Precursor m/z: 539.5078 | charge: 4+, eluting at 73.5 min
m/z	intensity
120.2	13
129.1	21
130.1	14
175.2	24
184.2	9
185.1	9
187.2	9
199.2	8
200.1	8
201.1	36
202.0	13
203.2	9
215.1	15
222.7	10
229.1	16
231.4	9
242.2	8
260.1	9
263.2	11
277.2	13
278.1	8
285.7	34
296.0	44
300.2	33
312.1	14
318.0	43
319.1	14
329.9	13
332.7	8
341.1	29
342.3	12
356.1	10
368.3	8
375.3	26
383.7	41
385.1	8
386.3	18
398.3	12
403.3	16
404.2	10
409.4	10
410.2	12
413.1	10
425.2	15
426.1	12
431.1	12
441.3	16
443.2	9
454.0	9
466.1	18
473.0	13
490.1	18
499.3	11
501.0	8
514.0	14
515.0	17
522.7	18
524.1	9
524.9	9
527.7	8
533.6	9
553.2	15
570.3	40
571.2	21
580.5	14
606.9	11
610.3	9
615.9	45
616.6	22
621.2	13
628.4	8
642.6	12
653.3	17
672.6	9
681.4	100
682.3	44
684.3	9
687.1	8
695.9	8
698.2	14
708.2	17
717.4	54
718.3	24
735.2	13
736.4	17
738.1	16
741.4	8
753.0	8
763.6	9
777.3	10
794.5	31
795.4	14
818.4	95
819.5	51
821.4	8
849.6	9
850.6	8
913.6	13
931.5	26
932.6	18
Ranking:
#1 ASHPC[Carbamidomethyl]QIMADLLTFEEHR: 99%
Chemical formula: C92H143N27O29S2
Mass error: +1.6 ppm
Share of listed intensity explained: 36%
Bonds covered: 10 of 17
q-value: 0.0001
Precursor neutral mass: 2154.002 Da
Residues the ladder does not order: A1-Q6, D10-L11, E16-H17
Assignments: 681.4 (y11^2+ or b6), 818.4 (y6), 717.4 (y5), 819.5 (y6 13C), 615.9 (y10^2+), 570.3 (y4), 285.7 (y4^2+), 794.5 (b7), 931.5 (y7), 375.3 (b4-H2O), 718.3 (y5 13C), 175.2 (y1), 932.6 (y7 13C), 441.3 (y3), 738.1 (y12^2+), 580.5 (y9^2+), 795.4 (b7 13C), 120.2 (imm(F))

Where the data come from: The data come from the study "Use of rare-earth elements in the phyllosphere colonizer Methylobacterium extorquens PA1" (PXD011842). The analysed material came from Methylorubrum extorquens PA1. Sample details: strain: PA1; material: bacterial cells. Protein digestion was performed with trypsin. Fragment spectra were generated by HCD and measured on Orbitrap Fusion. Fragments were measured at unit resolution, so match them within 0.5 m/z.